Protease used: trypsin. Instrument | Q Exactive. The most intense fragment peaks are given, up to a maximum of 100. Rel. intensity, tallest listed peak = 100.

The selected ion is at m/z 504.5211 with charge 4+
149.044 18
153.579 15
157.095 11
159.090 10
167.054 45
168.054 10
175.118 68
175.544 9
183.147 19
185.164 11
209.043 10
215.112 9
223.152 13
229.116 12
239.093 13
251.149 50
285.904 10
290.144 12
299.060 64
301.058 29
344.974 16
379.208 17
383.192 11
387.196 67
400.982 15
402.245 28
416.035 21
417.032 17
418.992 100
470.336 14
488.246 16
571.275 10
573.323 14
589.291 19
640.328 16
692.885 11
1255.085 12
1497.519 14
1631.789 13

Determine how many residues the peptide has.
The peptide has 17 residues.

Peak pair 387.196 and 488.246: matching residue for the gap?
A gap of 101.050 fits threonine (T), residue mass 101.048.

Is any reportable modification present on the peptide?
No modifications to list.

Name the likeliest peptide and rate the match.
LHQFNKVELVAFTTPDR [very strong, 99%]

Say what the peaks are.
y1 at 175.118, y2 at 290.144, y3 at 387.196, y4 at 488.246, y5 at 589.291, b2 at 251.149, b3 at 379.208, y5-H2O at 571.275, a2 at 223.152

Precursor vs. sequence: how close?
Error -4.1 ppm vs. calculated m/z 504.5232.

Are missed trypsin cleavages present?
1; cleavage was missed after K6.

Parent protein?
Serine--tRNA ligase (serS, A0A0K2GAW0), residues 277 to 293.